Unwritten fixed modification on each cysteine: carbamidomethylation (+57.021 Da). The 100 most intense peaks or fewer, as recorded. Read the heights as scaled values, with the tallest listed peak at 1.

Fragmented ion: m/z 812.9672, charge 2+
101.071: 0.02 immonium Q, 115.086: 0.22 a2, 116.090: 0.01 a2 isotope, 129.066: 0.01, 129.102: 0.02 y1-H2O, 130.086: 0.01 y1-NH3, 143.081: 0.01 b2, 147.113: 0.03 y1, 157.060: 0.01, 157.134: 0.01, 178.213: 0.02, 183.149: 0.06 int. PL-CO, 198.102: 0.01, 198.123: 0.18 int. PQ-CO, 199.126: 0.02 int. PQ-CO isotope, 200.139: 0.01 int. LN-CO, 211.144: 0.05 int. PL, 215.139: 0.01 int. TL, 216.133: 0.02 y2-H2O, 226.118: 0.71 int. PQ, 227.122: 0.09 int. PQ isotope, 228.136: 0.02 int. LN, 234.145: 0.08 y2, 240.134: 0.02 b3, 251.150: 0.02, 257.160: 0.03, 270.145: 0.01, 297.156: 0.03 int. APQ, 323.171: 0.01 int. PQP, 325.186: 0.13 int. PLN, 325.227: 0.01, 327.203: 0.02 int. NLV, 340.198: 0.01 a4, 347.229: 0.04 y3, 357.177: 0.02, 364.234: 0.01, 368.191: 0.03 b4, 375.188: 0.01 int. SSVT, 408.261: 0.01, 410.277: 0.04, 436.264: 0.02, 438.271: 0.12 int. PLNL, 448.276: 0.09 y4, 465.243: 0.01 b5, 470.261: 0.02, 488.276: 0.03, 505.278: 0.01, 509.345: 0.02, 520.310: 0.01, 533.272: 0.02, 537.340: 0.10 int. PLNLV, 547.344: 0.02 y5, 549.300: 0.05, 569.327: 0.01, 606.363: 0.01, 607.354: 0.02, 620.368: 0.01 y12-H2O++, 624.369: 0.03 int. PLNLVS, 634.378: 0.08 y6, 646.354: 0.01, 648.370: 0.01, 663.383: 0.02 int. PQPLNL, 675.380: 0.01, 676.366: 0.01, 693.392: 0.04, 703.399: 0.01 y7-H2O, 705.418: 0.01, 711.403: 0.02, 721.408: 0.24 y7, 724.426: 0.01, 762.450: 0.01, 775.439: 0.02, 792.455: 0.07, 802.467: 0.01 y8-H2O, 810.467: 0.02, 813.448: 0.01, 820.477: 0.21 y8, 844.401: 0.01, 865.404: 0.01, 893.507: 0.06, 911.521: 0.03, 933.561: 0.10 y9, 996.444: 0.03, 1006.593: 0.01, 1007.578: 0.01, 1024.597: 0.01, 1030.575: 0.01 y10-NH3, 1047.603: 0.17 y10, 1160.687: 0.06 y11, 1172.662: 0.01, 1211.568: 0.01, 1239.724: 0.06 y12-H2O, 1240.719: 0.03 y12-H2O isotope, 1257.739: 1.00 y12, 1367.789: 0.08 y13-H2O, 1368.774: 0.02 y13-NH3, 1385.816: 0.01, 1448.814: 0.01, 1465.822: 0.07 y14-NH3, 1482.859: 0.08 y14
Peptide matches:
1. AAPQPLNLVSSVTLSK (99%)
Formula: C72H125N19O23; Calculated mass: 1623.9196 Da; Precursor error: +0.2 ppm; Residues whose order the peaks leave open: none

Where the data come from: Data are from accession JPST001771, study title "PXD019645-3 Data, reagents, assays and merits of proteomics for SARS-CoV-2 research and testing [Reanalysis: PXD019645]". Experimental condition: material: cells. Digest: trypsin. Spectra from Orbitrap Fusion Lumos.